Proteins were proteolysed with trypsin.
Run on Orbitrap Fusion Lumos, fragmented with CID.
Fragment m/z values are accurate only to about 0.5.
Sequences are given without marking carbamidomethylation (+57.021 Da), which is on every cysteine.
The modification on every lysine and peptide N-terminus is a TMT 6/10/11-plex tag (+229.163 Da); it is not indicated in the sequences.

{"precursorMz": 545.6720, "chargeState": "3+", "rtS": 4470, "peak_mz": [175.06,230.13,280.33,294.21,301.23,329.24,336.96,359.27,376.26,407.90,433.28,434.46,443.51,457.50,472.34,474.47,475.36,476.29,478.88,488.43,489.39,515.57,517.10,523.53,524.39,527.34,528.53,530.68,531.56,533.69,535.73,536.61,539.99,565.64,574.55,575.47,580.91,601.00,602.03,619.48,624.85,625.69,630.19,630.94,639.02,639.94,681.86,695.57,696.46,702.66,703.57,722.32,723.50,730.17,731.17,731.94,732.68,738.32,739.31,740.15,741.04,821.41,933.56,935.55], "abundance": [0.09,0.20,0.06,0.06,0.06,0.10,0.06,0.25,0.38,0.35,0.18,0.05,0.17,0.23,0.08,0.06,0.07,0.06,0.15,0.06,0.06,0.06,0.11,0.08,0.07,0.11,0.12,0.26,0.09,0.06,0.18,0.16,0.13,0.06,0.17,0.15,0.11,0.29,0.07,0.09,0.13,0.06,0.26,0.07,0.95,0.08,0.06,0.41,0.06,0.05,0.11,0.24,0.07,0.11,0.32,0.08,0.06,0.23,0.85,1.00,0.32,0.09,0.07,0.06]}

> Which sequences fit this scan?
KLNVFSEIAR (confident)

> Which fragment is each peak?
175.06 -> y1, 294.21 -> b1^2, 359.27 -> y3, 407.90 -> b3^2, 457.50 -> b4^2, 488.43 -> y4, 539.99 -> parent-18^3, 574.55 -> b6^2, 639.02 -> b7^2, 695.57 -> b8^2, 722.32 -> y6, 723.50 -> y6 M+1, 731.17 -> b9^2, 821.41 -> y7, 935.55 -> y8